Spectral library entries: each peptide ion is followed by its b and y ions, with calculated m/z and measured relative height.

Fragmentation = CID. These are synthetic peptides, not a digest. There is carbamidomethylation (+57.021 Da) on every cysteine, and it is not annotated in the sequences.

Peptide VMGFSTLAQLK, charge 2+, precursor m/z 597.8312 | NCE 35
```
1095.587, 3 [y10+]
1048.550, 5 [b10+]
964.546, 100 [y9+]
935.466, 4 [b9+]
907.525, 9 [y8+]
807.407, 3 [b8+]
760.456, 50 [y7+]
736.370, 5 [b7+]
673.424, 15 [y6+]
623.286, 1 [b6+]
572.377, 8 [y5+]
548.297, 15 [y10++]
522.238, 2 [b5+]
482.777, 2 [y9++]
459.293, 16 [y4+]
454.266, 1 [y8++]
435.206, 10 [b4+]
388.255, 6 [y3+]
380.732, 1 [y7++]
337.216, 1 [y6++]
288.138, 7 [b3+]
260.197, 3 [y2+]
231.116, 14 [b2+]
```

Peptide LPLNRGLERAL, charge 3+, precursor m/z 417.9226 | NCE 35
```
764.478, 1 [b7+]
658.388, 1 [y6+]
651.394, 1 [b6+]
601.367, 1 [y5+]
594.372, 1 [b5+]
569.838, 100 [y10++]
525.314, 1 [b9++]
521.312, 54 [y9++]
488.283, 1 [y4+]
464.770, 7 [y8++]
447.264, 1 [b8++]
438.271, 1 [b4+]
407.748, 1 [y7++]
382.742, 1 [b7++]
359.240, 1 [y3+]
326.200, 1 [b6++]
324.228, 1 [b3+]
301.187, 1 [y5++]
297.690, 1 [b5++]
244.645, 1 [y4++]
211.144, 3 [b2+]
203.139, 1 [y2+]
180.124, 1 [y3++]
132.102, 1 [y1+]
```

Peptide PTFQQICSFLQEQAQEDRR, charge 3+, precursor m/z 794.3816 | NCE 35
```
1935.891, 1 [b16+]
1678.789, 1 [b14+]
1607.752, 1 [b13+]
1479.694, 1 [b12+]
1419.698, 1 [y11+]
1350.651, 1 [b11+]
1272.629, 1 [y10+]
1222.593, 1 [b10+]
1159.545, 1 [y9+]
1142.542, 28 [y18++]
1109.508, 1 [b9+]
1104.013, 1 [b18++]
1092.019, 100 [y17++]
1031.486, 1 [y8+]
1018.484, 49 [y16++]
962.440, 1 [b8+]
954.455, 70 [y15++]
902.444, 2 [y7+]
890.426, 64 [y14++]
875.408, 1 [b7+]
833.884, 75 [y13++]
774.385, 3 [y6+]
753.868, 8 [y12++]
715.377, 8 [b6+]
710.352, 8 [y11++]
703.348, 2 [y5+]
636.818, 4 [y10++]
602.293, 6 [b5+]
580.276, 2 [y9++]
575.290, 1 [y4+]
516.247, 2 [y8++]
474.235, 7 [b4+]
451.726, 2 [y7++]
446.247, 3 [y3+]
352.178, 1 [y5++]
346.176, 2 [b3+]
331.220, 4 [y2+]
288.148, 1 [y4++]
223.627, 1 [y3++]
```

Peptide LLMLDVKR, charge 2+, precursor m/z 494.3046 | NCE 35
```
874.518, 4 [y7+]
813.490, 3 [b7+]
761.434, 100 [y6+]
685.395, 5 [b6+]
630.393, 53 [y5+]
586.327, 7 [b5+]
517.309, 38 [y4+]
471.300, 8 [b4+]
437.763, 36 [y7++]
407.249, 2 [b7++]
402.282, 20 [y3+]
381.221, 99 [y6++]
358.216, 13 [b3+]
315.700, 3 [y5++]
303.214, 6 [y2+]
259.158, 1 [y4++]
227.175, 31 [b2+]
175.119, 8 [y1+]
```

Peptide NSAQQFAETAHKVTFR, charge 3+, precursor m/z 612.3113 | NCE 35
```
1306.690, 1 [y11+]
1185.528, 1 [b11+]
1159.622, 1 [y10+]
1088.585, 1 [y9+]
1048.469, 1 [b10+]
977.432, 4 [b9+]
959.542, 1 [y8+]
876.385, 1 [b8+]
860.942, 9 [y15++]
858.494, 1 [y7+]
830.908, 1 [b15++]
817.426, 100 [y14++]
787.457, 3 [y6+]
781.907, 84 [y13++]
757.373, 1 [b14++]
747.342, 1 [b7+]
717.878, 59 [y12++]
706.849, 1 [b13++]
676.305, 2 [b6+]
657.315, 2 [b12++]
653.849, 41 [y11++]
650.398, 2 [y5+]
593.268, 17 [b11++]
580.315, 28 [y10++]
544.796, 4 [y9++]
529.237, 3 [b5+]
522.303, 4 [y4+]
480.275, 11 [y8++]
429.751, 1 [y7++]
423.235, 2 [y3+]
401.178, 2 [b4+]
394.232, 2 [y6++]
325.703, 1 [y5++]
322.187, 1 [y2+]
273.119, 6 [b3+]
212.121, 1 [y3++]
202.082, 9 [b2+]
175.119, 1 [y1+]
```